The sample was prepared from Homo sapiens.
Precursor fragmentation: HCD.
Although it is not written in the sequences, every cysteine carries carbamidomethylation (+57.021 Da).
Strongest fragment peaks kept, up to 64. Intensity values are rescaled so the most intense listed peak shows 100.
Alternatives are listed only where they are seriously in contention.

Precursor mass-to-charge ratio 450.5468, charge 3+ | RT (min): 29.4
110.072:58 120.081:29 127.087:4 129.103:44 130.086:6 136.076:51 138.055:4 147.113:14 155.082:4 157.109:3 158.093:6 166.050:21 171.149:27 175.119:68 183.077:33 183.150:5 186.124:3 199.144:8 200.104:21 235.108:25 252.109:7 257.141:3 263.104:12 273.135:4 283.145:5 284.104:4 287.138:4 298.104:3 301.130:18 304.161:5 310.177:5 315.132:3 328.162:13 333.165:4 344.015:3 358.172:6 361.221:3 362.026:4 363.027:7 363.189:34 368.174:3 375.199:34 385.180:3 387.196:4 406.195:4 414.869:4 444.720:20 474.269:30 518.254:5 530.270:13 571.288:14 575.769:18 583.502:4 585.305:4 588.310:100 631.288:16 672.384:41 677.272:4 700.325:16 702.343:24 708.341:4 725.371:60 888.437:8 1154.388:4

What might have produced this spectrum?
  AQDFYHNVAER, 99%

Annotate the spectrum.
110.07 → imm H
120.08 → imm F
136.08 → imm Y
157.11 → y1-H2O
158.09 → y1-NH3
175.12 → y1
183.08 → b2-NH3
200.10 → b2
235.11 → internal DF-CO
252.11 → internal HN
263.10 → internal DF
273.14 → internal YH-CO
287.14 → a3
298.10 → b3-NH3
301.13 → internal YH
304.16 → y2
315.13 → b3
358.17 → y3-NH3
363.19 → y6²⁺
375.20 → y3
444.72 → y7²⁺
474.27 → y4
518.25 → y8²⁺
571.29 → y5-NH3
575.77 → y9²⁺
588.31 → y5
631.29 → y10-NH3²⁺
708.34 → y6-NH3
725.37 → y6
888.44 → y7

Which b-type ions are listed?
b2 and b3.

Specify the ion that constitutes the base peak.
mz=588.310; ion=y5; description=the last 5 residues (NVAER), charge 1+